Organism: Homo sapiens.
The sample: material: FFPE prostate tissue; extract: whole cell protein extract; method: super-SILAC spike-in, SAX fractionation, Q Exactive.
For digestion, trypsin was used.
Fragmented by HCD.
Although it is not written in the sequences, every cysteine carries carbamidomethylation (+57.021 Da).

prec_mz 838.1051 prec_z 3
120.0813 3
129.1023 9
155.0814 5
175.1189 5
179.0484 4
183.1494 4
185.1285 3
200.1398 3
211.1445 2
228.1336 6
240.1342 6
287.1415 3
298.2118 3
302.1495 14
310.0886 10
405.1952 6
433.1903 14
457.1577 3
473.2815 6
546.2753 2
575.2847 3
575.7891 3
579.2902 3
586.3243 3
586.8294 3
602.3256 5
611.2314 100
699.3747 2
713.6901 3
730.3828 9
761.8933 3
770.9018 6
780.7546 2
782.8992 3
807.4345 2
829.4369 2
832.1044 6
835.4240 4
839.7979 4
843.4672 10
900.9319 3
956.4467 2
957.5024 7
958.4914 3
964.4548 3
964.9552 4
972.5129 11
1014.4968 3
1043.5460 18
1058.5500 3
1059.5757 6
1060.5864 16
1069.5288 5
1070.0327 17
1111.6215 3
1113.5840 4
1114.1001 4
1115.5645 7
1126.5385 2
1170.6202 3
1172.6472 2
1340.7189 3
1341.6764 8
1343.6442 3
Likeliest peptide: [Acetyl]-MLSWRLQTGPEKAELQELNAR, probability 99%
PTMs: acetylation on the N-terminus | Formula: C109H178N32O34S | Precursor mass error: +1.2 ppm | Explained intensity: 29% | Bond coverage: 13 of 20 | Protein: Synemin (SYNM, O15061) | Observed mass: 2511.293 Da | Order not shown by the fragments: M1-L2, S3-L6, P10-E11, L18-A20
Annotated peaks:
120.0813 3 "unassigned"
129.1023 9 "unassigned"
155.0814 5 "unassigned"
175.1189 5 "y_1"
179.0484 4 "unassigned"
183.1494 4 "unassigned"
185.1285 3 "unassigned"
200.1398 3 "unassigned"
211.1445 2 "unassigned"
228.1336 6 "unassigned"
240.1342 6 "unassigned"
287.1415 3 "b_2"
298.2118 3 "unassigned"
302.1495 14 "unassigned"
310.0886 10 "unassigned"
405.1952 6 "unassigned"
433.1903 14 "unassigned"
457.1577 3 "unassigned"
473.2815 6 "y_4"
546.2753 2 "unassigned"
575.2847 3 "unassigned"
575.7891 3 "unassigned"
579.2902 3 "unassigned"
586.3243 3 "y_10^2+"
586.8294 3 "y_10^2+ iso1"
602.3256 5 "y_5"
611.2314 100 "unassigned"
699.3747 2 "y_12^2+"
713.6901 3 "unassigned"
730.3828 9 "y_6"
761.8933 3 "b_13-H2O^2+"
770.9018 6 "b_13^2+"
780.7546 2 "unassigned"
782.8992 3 "unassigned"
807.4345 2 "unassigned"
829.4369 2 "b_6"
832.1044 6 "prec-H2O^3+"
835.4240 4 "b_14^2+"
839.7979 4 "unassigned"
843.4672 10 "y_7"
900.9319 3 "unassigned"
956.4467 2 "unassigned"
957.5024 7 "b_7"
958.4914 3 "unassigned"
964.4548 3 "unassigned"
964.9552 4 "unassigned"
972.5129 11 "y_8"
1014.4968 3 "unassigned"
1043.5460 18 "y_9"
1058.5500 3 "b_8"
1059.5757 6 "unassigned"
1060.5864 16 "unassigned"
1069.5288 5 "unassigned"
1070.0327 17 "unassigned"
1111.6215 3 "unassigned"
1113.5840 4 "y_19^2+"
1114.1001 4 "unassigned"
1115.5645 7 "b_9"
1126.5385 2 "unassigned"
1170.6202 3 "unassigned"
1172.6472 2 "unassigned"
1340.7189 3 "unassigned"
1341.6764 8 "b_11"
1343.6442 3 "unassigned"